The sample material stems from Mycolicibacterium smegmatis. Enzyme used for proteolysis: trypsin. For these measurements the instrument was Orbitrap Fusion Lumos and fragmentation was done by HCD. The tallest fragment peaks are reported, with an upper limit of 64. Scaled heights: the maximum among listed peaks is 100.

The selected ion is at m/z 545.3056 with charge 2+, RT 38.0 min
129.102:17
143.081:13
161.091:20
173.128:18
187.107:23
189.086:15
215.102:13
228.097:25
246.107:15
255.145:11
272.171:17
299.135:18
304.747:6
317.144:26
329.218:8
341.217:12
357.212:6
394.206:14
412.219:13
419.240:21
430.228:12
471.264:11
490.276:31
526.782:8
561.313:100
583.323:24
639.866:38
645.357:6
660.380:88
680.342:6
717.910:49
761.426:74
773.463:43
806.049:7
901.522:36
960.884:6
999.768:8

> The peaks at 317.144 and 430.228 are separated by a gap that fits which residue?
With a residue mass of 113.084, leucine or isoleucine (L/I) matches the gap of 113.084.

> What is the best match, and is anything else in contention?
STGALVAAFPR
ID confidence: very high

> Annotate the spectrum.
143.081: int(AA), 161.091: a2, 189.086: b2, 228.097: b3-H2O, 246.107: b3, 255.145: y2-NH3, 272.171: y2, 299.135: b4-H2O, 317.144: b4, 341.217: int(GALV), 412.219: b5-H2O, 419.240: y3, 430.228: b5, 490.276: y4, 561.313: y5, 660.380: y6, 773.463: y7, 901.522: y9

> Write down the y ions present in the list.
y2, y3, y4, y5, y6, y7 and y9.

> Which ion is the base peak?
At m/z 561.313: y5, corresponding to the last 5 residues (AAFPR), charge 1+.

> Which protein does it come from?
Putative methyltransferase (A4ZHU1), residues 214 to 224.

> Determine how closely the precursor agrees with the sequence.
The computed m/z is 545.3062; the error is therefore -1.1 ppm.